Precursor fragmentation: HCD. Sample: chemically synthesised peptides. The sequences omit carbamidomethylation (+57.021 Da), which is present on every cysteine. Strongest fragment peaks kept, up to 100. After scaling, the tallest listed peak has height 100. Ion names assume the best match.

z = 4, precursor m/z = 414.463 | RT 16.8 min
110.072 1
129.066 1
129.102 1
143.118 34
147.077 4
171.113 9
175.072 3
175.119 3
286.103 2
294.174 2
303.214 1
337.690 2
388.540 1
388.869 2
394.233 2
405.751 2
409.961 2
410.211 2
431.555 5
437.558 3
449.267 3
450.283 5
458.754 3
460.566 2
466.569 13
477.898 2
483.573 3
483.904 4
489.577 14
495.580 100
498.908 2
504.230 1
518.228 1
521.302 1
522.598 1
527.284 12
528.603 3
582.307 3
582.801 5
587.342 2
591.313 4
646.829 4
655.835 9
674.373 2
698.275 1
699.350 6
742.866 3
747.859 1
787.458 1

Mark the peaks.
y(1) 175.119; y(2) 303.214; y(3) 450.283; y(4) 587.342; y(4)++ 294.174; y(5) 674.373; y(5)++ 337.690; y(6) 787.458; y(6)++ 394.233; y(7)++ 458.754; y(8)++ 527.284; y(9)++ 591.313; y(10)++ 655.835; y(10)+++ 437.558; y(11)++ 699.350; y(11)+++ 466.569; y(12)++ 742.866; y(12)+++ 495.580; y(13)+++ 528.603; b(2) 171.113; y(9)-H2O++ 582.307; y(9)-NH3++ 582.801; y(10)-H2O++ 646.829; a(2) 143.118; parent-H2O++++ 409.961; int(SS-CO) 147.077; int(SS) 175.072; immonium H 110.072; parent-H2O++++ M+1 410.211

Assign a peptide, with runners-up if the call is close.
AVSSEQHELSHFKR (confidence 0.99)

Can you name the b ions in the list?
b2.

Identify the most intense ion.
Peak at m/z 495.580, assigned y(12)+++: the last 12 residues (SSEQHELSHFKR), charge 3+.

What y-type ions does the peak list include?
y1, y2, y3, y4, y5, y6, y7, y8, y9, y10, y11, y12 and y13.

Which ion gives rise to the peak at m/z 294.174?
That's y(4)++ at m/z 294.174, in other words the last 4 residues (HFKR), charge 2+.